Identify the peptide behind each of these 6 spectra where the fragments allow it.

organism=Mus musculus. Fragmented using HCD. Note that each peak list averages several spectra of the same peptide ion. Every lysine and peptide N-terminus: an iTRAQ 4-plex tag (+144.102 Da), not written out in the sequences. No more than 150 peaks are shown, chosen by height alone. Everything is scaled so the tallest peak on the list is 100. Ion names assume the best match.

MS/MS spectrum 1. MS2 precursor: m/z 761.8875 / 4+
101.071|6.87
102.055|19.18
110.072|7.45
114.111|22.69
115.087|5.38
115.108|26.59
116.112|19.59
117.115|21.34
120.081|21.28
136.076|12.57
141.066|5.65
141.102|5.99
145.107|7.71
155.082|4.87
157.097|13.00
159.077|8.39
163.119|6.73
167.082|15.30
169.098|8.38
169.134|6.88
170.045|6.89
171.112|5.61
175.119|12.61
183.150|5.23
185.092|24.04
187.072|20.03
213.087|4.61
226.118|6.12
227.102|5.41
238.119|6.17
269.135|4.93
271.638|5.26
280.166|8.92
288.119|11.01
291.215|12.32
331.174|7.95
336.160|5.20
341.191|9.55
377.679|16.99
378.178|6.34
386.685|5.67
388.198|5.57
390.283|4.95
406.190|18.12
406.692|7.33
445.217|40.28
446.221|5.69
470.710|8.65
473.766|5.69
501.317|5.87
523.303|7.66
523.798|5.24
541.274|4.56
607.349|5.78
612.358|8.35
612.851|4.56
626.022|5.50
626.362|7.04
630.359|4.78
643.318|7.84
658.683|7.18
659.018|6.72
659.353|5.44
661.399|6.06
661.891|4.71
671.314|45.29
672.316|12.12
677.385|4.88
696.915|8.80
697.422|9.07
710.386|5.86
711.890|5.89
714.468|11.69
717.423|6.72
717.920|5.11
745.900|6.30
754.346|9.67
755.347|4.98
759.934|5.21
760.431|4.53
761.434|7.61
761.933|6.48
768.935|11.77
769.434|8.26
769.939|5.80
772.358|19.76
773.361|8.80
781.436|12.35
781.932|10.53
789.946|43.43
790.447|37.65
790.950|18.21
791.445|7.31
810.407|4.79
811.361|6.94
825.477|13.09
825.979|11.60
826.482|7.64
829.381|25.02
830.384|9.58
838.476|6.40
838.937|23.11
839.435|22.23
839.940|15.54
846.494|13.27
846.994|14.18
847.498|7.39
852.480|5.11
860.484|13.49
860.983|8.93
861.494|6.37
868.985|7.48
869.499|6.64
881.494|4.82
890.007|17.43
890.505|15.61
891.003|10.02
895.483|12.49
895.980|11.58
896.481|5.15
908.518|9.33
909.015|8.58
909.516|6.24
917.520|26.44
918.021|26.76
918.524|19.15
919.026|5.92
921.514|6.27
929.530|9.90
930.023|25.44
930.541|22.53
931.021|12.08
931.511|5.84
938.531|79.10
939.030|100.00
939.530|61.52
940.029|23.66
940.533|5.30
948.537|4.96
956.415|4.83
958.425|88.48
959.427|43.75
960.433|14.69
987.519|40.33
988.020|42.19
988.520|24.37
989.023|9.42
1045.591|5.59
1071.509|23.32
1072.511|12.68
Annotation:
175.119 y1 +R
710.386 y13++
745.900 y14++ +A
838.937 y16++ +GE
895.483 y17++ +I
987.519 y19++ +PS
658.683 y19+++
331.174 b2 +AD
388.198 b3 +G
445.217 b4 +G
671.314 b6 +PE
772.358 b7 +T
829.381 b8 +G
958.425 b9 +E
1071.509 b10 +L
341.191 y3-H3PO4
661.399 y13-H3PO4++
696.915 y14-H3PO4++
789.946 y16-H3PO4++
846.494 y17-H3PO4++
890.007 y18-H3PO4++
938.531 y19-H3PO4++
754.346 b7-H2O
643.318 a6
141.066 int(TG-H2O)
155.082 int(GP)
157.097 int(PS-CO)
159.077 int(TG)
167.082 int(PS-H2O)
171.112 int(IG)
185.092 int(PS)
187.072 int(GE)
227.102 int(PE)
288.119 int(ETG)
102.055 imm. E
145.107 cleaved tag
114.111 tag reporter
115.108 tag reporter
116.112 tag reporter
117.115 tag reporter
446.221 b4 iso1
659.018 y19+++ iso1
659.353 y19+++ iso2
661.891 y13-H3PO4++ iso1
672.316 b6 iso1
697.422 y14-H3PO4++ iso1
755.347 b7-H2O iso1
773.361 b7 iso1
790.447 y16-H3PO4++ iso1
790.950 y16-H3PO4++ iso2
791.445 y16-H3PO4++ iso3
830.384 b8 iso1
839.435 y16++ iso1
839.940 y16++ iso2
846.994 y17-H3PO4++ iso1
847.498 y17-H3PO4++ iso2
890.505 y18-H3PO4++ iso1
891.003 y18-H3PO4++ iso2
895.980 y17++ iso1
896.481 y17++ iso2
939.030 y19-H3PO4++ iso1
939.530 y19-H3PO4++ iso2
940.029 y19-H3PO4++ iso3
959.427 b9 iso1
960.433 b9 iso2
988.020 y19++ iso1
988.520 y19++ iso2
989.023 y19++ iso3
1072.511 b10 iso1
Sequence: ADGGPETGELPSIGEATAALALAGRRPS[Phospho]R
Confidence: good
Not ruled out: ADGGPETGELPSIGEAT[Phospho]AALALAGRRPSR (speculative)

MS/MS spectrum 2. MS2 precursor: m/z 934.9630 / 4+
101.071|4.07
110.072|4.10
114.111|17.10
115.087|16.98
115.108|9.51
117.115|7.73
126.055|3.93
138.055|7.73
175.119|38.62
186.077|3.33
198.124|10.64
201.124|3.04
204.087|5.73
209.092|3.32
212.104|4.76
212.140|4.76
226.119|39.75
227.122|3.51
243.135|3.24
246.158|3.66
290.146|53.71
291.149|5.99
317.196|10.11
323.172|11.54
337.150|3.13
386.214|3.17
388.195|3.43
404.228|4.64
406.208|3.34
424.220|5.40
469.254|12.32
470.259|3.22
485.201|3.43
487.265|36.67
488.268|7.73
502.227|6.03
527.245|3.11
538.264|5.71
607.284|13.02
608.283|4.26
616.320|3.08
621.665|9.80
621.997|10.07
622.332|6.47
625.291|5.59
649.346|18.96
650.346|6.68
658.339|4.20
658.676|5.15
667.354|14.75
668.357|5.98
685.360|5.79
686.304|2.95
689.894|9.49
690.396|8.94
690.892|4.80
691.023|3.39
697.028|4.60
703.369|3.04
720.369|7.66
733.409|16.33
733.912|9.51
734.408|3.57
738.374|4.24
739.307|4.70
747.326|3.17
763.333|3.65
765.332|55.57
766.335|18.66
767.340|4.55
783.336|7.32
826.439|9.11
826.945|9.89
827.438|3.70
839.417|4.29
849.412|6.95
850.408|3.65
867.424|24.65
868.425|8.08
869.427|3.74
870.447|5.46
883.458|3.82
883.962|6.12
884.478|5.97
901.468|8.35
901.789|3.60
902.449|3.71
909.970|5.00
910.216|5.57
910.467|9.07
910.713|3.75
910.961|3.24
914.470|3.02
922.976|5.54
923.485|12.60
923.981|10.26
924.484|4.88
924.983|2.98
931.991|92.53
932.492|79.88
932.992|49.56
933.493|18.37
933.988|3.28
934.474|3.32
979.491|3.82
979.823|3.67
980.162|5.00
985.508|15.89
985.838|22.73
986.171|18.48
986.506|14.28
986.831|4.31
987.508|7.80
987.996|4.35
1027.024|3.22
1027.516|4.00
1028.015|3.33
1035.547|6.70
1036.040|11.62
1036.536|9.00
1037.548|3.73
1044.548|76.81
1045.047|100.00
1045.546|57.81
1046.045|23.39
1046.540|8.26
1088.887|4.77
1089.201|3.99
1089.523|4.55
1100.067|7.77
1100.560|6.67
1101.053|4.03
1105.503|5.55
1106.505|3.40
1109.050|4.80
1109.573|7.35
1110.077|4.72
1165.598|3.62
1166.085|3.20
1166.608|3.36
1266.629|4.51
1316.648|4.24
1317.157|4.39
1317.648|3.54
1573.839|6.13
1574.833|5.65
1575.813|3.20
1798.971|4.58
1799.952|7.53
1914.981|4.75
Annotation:
175.119 y1 +R
290.146 y2 +D
502.227 y4 +PD
658.339 y5 +R
386.214 y6++ +I
884.478 y7 +I
689.894 y12++
733.409 y13++ +S
826.439 y15++ +GE
883.458 y16++ +N
931.991 y17++ +P
621.665 y17+++
1044.548 y19++ +PQ
1109.050 y20++ +E
1165.598 y21++ +L
1316.648 y25++
985.508 y28+++ +PPQ
246.158 b1 +T
317.196 b2 +A
404.228 b3 +S
783.336 b6 +T[Phospho]PT
1105.503 b9 +PPQ
485.201 y4-NH3
922.976 y17-H2O++
923.485 y17-NH3++
1035.547 y19-H2O++
1036.040 y19-NH3++
1100.067 y20-H2O++
487.265 b4-H3PO4
685.360 b6-H3PO4
765.332 b6-H2O
910.467 precursor-H3PO4++++
198.124 int(PQ-CO)
201.124 int(SL)
212.104 int(PN)
226.119 int(PQ)
243.135 int(LE)
323.172 int(PPQ)
424.220 int(TPPQ)
538.264 int(PPQTGG)
101.071 imm. Q
114.111 tag reporter
115.108 tag reporter
117.115 tag reporter
227.122 int(PQ) iso1
291.149 y2 iso1
488.268 b4-H3PO4 iso1
621.997 y17+++ iso1
622.332 y17+++ iso2
690.396 y12++ iso1
690.892 y12++ iso2
733.912 y13++ iso1
734.408 y13++ iso2
766.335 b6-H2O iso1
767.340 b6-H2O iso2
826.945 y15++ iso1
827.438 y15++ iso2
883.962 y16++ iso1
910.713 precursor-H3PO4++++ iso1
910.961 precursor-H3PO4++++ iso2
923.981 y17-NH3++ iso1
924.484 y17-NH3++ iso2
924.983 y17-NH3++ iso3
932.492 y17++ iso1
932.992 y17++ iso2
933.493 y17++ iso3
985.838 y28+++ iso1
986.171 y28+++ iso2
986.506 y28+++ iso3
1036.536 y19-NH3++ iso1
1045.047 y19++ iso1
1045.546 y19++ iso2
1046.045 y19++ iso3
1100.560 y20-H2O++ iso1
1101.053 y20-H2O++ iso2
1106.505 b9 iso1
1166.085 y21++ iso1
1317.157 y25++ iso1
1317.648 y25++ iso2
Sequence: TAST[Phospho]PTPPQTGGSLEPQPNGESPQVAVIIRPDDR
Confidence: good

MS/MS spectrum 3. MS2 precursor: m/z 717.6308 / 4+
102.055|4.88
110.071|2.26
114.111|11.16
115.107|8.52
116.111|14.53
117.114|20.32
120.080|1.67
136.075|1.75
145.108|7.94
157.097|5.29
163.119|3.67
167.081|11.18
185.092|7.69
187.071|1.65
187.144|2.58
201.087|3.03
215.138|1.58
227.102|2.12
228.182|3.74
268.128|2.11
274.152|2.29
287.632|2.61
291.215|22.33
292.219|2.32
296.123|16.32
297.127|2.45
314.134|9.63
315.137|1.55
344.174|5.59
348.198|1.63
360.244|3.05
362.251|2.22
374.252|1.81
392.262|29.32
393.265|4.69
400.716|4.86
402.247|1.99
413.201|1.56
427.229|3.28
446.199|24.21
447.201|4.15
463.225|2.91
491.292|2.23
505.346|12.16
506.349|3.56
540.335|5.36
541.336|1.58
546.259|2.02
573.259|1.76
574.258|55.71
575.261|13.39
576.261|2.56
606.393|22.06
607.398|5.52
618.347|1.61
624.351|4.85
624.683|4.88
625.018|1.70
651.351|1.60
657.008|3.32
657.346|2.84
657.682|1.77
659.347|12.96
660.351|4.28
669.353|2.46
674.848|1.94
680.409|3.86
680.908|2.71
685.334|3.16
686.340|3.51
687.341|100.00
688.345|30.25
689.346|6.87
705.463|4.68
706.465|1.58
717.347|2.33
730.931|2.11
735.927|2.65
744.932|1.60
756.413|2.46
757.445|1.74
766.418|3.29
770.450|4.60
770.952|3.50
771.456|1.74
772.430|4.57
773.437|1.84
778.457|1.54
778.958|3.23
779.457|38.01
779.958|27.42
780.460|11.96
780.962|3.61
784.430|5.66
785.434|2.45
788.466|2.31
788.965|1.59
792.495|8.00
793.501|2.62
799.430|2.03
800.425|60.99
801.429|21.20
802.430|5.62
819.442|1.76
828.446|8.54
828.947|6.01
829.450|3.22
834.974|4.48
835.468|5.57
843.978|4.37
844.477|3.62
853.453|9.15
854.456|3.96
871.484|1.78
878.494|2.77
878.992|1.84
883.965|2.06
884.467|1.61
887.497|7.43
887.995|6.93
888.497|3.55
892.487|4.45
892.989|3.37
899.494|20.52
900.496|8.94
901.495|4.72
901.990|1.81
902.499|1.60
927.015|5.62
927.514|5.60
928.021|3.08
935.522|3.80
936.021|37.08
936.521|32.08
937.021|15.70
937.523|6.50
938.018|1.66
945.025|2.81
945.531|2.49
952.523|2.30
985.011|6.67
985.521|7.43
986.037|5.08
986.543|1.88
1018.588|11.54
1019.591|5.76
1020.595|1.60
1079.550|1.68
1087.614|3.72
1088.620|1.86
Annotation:
291.215 y1 +K
392.262 y2 +T
505.346 y3 +L
606.393 y4 +T
705.463 y5 +V
792.495 y6 +S
1018.588 y8 +PE
828.446 y12++
985.011 y15++ +PSE
657.008 y15+++
274.152 b1 +E
446.199 b3 +GD
574.258 b4 +Q
687.341 b5 +L
800.425 b6 +I
899.494 b7 +V
374.252 y2-H2O
1087.614 y9-H3PO4
680.409 y10-H3PO4++
730.931 y11-H3PO4++
779.457 y12-H3PO4++
819.442 y12-H2O++
843.978 y13-H3PO4++
883.965 y13-H2O++
887.497 y14-H3PO4++
936.021 y15-H3PO4++
546.259 a4
659.347 a5
772.430 a6
157.097 int(PS-CO)
167.081 int(PS-H2O)
185.092 int(PS)
187.144 int(TL-CO)
215.138 int(TL)
227.102 int(EP)
296.123 int(PSE-H2O)
314.134 int(PSE)
413.201 int(VPSE)
784.430 int(PSEPTK)
102.055 imm. E
145.108 cleaved tag
114.111 tag reporter
115.107 tag reporter
116.111 tag reporter
117.114 tag reporter
292.219 y1 iso1
297.127 int(PSE-H2O) iso1
315.137 int(PSE) iso1
393.265 y2 iso1
447.201 b3 iso1
506.349 y3 iso1
575.261 b4 iso1
576.261 b4 iso2
607.398 y4 iso1
657.346 y15+++ iso1
657.682 y15+++ iso2
660.351 a5 iso1
680.908 y10-H3PO4++ iso1
688.345 b5 iso1
689.346 b5 iso2
706.465 y5 iso1
773.437 a6 iso1
779.958 y12-H3PO4++ iso1
780.460 y12-H3PO4++ iso2
780.962 y12-H3PO4++ iso3
785.434 int(PSEPTK) iso1
793.501 y6 iso1
801.429 b6 iso1
802.430 b6 iso2
828.947 y12++ iso1
829.450 y12++ iso2
844.477 y13-H3PO4++ iso1
884.467 y13-H2O++ iso1
887.995 y14-H3PO4++ iso1
888.497 y14-H3PO4++ iso2
900.496 b7 iso1
901.495 b7 iso2
902.499 b7 iso3
936.521 y15-H3PO4++ iso1
937.021 y15-H3PO4++ iso2
937.523 y15-H3PO4++ iso3
985.521 y15++ iso1
986.037 y15++ iso2
986.543 y15++ iso3
1019.591 y8 iso1
1020.595 y8 iso2
1088.620 y9-H3PO4 iso1
Sequence: EGDQLIVPSEPTKS[Phospho]PESVTLTK
Confidence: firm

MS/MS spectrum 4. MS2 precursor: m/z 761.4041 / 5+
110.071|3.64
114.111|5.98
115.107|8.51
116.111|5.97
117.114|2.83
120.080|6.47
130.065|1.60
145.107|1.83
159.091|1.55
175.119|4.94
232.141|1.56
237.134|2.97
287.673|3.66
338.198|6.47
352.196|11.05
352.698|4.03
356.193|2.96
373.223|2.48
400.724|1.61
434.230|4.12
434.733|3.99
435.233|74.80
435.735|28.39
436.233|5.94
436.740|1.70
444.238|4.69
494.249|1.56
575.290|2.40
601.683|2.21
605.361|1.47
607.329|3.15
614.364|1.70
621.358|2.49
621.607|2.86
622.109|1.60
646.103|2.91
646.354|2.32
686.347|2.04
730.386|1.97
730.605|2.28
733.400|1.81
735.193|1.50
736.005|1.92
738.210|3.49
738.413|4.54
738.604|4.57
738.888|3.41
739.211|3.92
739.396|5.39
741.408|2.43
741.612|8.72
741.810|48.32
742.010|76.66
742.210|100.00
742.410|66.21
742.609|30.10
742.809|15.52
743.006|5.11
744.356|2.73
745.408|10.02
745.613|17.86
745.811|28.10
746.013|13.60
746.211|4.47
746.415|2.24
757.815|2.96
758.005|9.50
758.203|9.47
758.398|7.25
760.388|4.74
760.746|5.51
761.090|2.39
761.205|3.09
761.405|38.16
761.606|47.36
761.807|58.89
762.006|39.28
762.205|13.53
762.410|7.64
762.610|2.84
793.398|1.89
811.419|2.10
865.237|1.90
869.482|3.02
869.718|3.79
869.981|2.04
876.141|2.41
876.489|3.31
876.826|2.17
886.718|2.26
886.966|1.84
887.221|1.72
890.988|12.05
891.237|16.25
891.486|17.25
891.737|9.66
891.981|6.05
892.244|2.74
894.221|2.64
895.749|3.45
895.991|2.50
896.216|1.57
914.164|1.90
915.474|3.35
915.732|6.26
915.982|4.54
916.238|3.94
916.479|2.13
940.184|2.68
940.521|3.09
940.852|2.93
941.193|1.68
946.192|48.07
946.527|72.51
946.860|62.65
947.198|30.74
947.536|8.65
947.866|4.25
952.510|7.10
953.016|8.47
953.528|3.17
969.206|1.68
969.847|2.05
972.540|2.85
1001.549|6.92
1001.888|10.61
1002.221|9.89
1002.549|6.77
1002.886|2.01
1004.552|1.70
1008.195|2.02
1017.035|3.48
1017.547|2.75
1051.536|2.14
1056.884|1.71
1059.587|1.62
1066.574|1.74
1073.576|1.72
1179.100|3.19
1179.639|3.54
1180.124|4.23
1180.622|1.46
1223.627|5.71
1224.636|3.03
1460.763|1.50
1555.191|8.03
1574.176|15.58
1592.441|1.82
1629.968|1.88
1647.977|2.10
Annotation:
175.119 y1 +R
373.223 y3 +PT
607.329 y5 +SF
793.398 y6 +W
1223.627 y10
738.888 y12++ +PR
952.510 y17++
1017.035 y18++ +E
1073.576 y19++ +L
876.141 y23+++
946.192 y25+++ +PI
232.141 b1 +S
287.673 b4++ +VSR
352.196 b5++ +E
400.724 b6++ +P
356.193 y3-NH3
730.386 y12-NH3++
915.474 y16-NH3++
435.233 b7-H3PO4++
741.810 precursor-H3PO4^5
758.005 precursor-NH3^5
761.405 precursor^5
120.080 imm. F
159.091 imm. W
145.107 cleaved tag
114.111 tag reporter
115.107 tag reporter
116.111 tag reporter
117.114 tag reporter
352.698 b5++ iso1
435.735 b7-H3PO4++ iso1
436.233 b7-H3PO4++ iso2
436.740 b7-H3PO4++ iso3
739.396 y12++ iso1
742.010 precursor-H3PO4^5 iso1
742.210 precursor-H3PO4^5 iso2
742.410 precursor-H3PO4^5 iso3
758.203 precursor-NH3^5 iso1
758.398 precursor-NH3^5 iso2
761.606 precursor^5 iso1
761.807 precursor^5 iso2
762.006 precursor^5 iso3
876.489 y23+++ iso1
876.826 y23+++ iso2
915.982 y16-NH3++ iso1
916.479 y16-NH3++ iso2
946.527 y25+++ iso1
946.860 y25+++ iso2
947.198 y25+++ iso3
953.016 y17++ iso1
953.528 y17++ iso2
1017.547 y18++ iso1
1224.636 y10 iso1
Sequence: SVSREPS[Phospho]PILRPNLEGSGLLPRPVFSWSFPTR
Confidence: firm

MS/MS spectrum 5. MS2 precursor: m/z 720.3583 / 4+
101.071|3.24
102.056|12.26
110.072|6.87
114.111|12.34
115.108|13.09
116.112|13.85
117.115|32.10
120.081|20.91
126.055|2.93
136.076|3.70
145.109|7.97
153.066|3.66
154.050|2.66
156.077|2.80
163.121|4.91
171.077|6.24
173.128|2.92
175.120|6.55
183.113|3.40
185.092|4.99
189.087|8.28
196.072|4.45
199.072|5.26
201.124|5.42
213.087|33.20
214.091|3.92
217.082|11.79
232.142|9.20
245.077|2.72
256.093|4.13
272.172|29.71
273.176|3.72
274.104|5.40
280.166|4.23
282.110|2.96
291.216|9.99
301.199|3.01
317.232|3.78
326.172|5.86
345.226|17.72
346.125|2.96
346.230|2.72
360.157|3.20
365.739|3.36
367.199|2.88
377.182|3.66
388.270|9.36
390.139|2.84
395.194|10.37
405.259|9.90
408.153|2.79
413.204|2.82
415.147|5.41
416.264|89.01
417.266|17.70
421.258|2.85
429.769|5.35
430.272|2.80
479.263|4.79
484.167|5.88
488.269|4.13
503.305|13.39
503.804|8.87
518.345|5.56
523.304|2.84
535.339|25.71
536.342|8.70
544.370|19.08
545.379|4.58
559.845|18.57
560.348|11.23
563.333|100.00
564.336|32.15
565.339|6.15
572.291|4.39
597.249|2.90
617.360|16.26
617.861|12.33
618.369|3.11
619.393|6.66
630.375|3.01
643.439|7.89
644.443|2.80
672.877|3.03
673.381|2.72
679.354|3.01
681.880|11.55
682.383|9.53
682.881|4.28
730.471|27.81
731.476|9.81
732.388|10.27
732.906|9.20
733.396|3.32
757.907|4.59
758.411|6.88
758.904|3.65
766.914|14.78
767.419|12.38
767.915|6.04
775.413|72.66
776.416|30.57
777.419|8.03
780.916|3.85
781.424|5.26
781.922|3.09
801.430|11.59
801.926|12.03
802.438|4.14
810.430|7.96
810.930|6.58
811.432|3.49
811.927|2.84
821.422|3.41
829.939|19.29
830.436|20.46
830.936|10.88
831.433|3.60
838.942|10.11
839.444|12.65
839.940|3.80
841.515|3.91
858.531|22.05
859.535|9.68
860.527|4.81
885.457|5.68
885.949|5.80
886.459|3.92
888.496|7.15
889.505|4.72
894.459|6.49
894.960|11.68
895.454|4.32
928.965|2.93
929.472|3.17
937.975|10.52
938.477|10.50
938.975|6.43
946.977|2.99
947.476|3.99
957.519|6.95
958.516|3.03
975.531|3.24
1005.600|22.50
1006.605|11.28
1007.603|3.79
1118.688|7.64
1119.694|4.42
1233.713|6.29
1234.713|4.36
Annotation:
175.120 y1 +R
272.172 y2 +P
544.370 y3 +K
643.439 y4 +V
730.471 y5 +S
365.739 y5++
858.531 y6 +Q
429.769 y6++
1005.600 y7 +F
503.305 y7++
1118.688 y8 +L
559.845 y8++
1233.713 y9 +D
617.360 y9++
681.880 y10++ +E
232.142 b1 +S
345.226 b2 +L
416.264 b3 +A
563.333 b4 +F
775.413 b6 +PD
888.496 b7 +L
975.531 b8 +S
421.258 y6-NH3++
672.877 y10-H2O++
766.914 y12-H3PO4++
810.430 y13-H3PO4++
838.942 y14-H3PO4++
946.977 y16-H3PO4++
957.519 b8-H2O
317.232 a2
388.270 a3
535.339 a4
173.128 int(LS-CO)
183.113 int(LS-H2O)
185.092 int(PD-CO)
189.087 int(SE-CO)
199.072 int(SE-H2O)
201.124 int(LS)
213.087 int(PD)
217.082 int(SE)
245.077 int(ED)
256.093 int(SEG-H2O)
274.104 int(SEG)
326.172 int(PDL)
346.125 int(TED)
360.157 int(FPD)
413.204 int(PDLS)
101.071 imm. Q
102.056 imm. E
120.081 imm. F
145.109 cleaved tag
114.111 tag reporter
115.108 tag reporter
116.112 tag reporter
117.115 tag reporter
214.091 int(PD) iso1
273.176 y2 iso1
346.230 b2 iso1
417.266 b3 iso1
430.272 y6++ iso1
503.804 y7++ iso1
536.342 a4 iso1
545.379 y3 iso1
560.348 y8++ iso1
564.336 b4 iso1
565.339 b4 iso2
617.861 y9++ iso1
618.369 y9++ iso2
644.443 y4 iso1
673.381 y10-H2O++ iso1
682.383 y10++ iso1
682.881 y10++ iso2
731.476 y5 iso1
767.419 y12-H3PO4++ iso1
767.915 y12-H3PO4++ iso2
776.416 b6 iso1
777.419 b6 iso2
810.930 y13-H3PO4++ iso1
811.432 y13-H3PO4++ iso2
811.927 y13-H3PO4++ iso3
839.444 y14-H3PO4++ iso1
839.940 y14-H3PO4++ iso2
859.535 y6 iso1
860.527 y6 iso2
889.505 b7 iso1
947.476 y16-H3PO4++ iso1
958.516 b8-H2O iso1
1006.605 y7 iso1
1007.603 y7 iso2
1119.694 y8 iso1
1234.713 y9 iso1
Sequence: SLAFPDLSEGSS[Phospho]TEDLFQSVKPR
Confidence: fair
Not ruled out: SLAFPDLSEGSST[Phospho]EDLFQSVKPR (speculative); SLAFPDLSEGS[Phospho]STEDLFQSVKPR (speculative)

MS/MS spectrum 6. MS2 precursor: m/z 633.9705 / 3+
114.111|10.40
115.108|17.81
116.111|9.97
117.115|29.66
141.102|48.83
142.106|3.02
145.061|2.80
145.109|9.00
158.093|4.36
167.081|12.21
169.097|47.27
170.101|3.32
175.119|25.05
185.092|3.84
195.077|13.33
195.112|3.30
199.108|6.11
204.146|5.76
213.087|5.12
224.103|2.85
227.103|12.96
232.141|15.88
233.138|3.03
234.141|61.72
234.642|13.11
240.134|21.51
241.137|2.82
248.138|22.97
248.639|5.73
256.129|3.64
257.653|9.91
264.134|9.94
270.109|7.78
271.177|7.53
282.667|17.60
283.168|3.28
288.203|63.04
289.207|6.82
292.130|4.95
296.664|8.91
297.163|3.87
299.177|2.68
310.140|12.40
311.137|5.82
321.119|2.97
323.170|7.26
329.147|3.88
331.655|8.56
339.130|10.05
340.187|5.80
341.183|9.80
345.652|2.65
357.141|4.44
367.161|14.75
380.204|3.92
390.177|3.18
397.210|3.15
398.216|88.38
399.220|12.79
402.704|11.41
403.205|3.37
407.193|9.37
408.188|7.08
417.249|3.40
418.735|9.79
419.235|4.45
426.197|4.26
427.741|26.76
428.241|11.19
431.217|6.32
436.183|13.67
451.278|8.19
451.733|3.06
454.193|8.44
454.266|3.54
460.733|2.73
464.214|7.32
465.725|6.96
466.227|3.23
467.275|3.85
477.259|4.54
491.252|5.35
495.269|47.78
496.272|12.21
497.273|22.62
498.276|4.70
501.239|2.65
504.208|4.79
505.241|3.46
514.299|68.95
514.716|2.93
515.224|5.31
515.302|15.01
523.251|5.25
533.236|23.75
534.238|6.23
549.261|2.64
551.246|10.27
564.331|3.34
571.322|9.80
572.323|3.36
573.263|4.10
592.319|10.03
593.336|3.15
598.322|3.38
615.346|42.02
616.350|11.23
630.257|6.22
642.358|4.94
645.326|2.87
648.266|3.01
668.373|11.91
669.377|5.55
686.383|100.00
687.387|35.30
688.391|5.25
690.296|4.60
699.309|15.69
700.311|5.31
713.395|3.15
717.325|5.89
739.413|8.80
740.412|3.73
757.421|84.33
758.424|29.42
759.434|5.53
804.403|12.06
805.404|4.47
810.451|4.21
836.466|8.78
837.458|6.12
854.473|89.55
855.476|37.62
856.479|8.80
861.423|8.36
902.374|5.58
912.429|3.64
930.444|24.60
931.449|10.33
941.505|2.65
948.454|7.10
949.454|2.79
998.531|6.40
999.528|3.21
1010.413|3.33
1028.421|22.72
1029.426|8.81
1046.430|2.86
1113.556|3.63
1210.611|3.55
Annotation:
175.119 y1 +R
288.203 y2 +I
417.249 y3 +E
514.299 y4 +P
257.653 y4++
615.346 y5 +T
686.383 y6 +A
757.421 y7 +A
854.473 y8 +P
427.741 y8++
941.505 y9 +S
998.531 y10 +G
1113.556 y11 +D
1210.611 y12 +P
232.141 b1 +S
690.296 b5
902.374 b7 +PD
1046.430 b9 +GS
158.093 y1-NH3
271.177 y2-NH3
497.273 y4-NH3
598.322 y5-NH3
668.373 y6-H2O
739.413 y7-H2O
836.466 y8-H2O
418.735 y8-H2O++
491.252 y10-NH3++
645.326 y13-H2O++
398.216 b3-H3PO4
495.269 b4-H3PO4
592.319 b5-H3PO4
804.403 b7-H3PO4
861.423 b8-H3PO4
948.454 b9-H3PO4
1028.421 b9-H2O
204.146 a1
141.102 int(PA-CO)
145.061 int(GS)
167.081 int(SP-H2O)
169.097 int(PA)
185.092 int(SP)
195.112 int(PP)
199.108 int(TP)
213.087 int(PD)
227.103 int(PE)
240.134 int(PAA)
256.129 int(SPA)
270.109 int(PDG)
310.140 int(PPD)
340.187 int(PEI)
341.183 int(PAAT)
357.141 int(PDGS)
367.161 int(PPDG)
407.193 int(PPPD)
454.193 int(PPDGS)
464.214 int(PPPDG)
551.246 int(PPPDGS)
145.109 cleaved tag
114.111 tag reporter
115.108 tag reporter
116.111 tag reporter
117.115 tag reporter
142.106 int(PA-CO) iso1
170.101 int(PA) iso1
241.137 int(PAA) iso1
289.207 y2 iso1
399.220 b3-H3PO4 iso1
419.235 y8-H2O++ iso1
428.241 y8++ iso1
496.272 b4-H3PO4 iso1
498.276 y4-NH3 iso1
515.302 y4 iso1
616.350 y5 iso1
669.377 y6-H2O iso1
687.387 y6 iso1
688.391 y6 iso2
740.412 y7-H2O iso1
758.424 y7 iso1
759.434 y7 iso2
805.404 b7-H3PO4 iso1
837.458 y8-H2O iso1
855.476 y8 iso1
856.479 y8 iso2
949.454 b9-H3PO4 iso1
999.528 y10 iso1
1029.426 b9-H2O iso1
Sequence: SPS[Phospho]PPPDGSPAATPEIR
Confidence: firm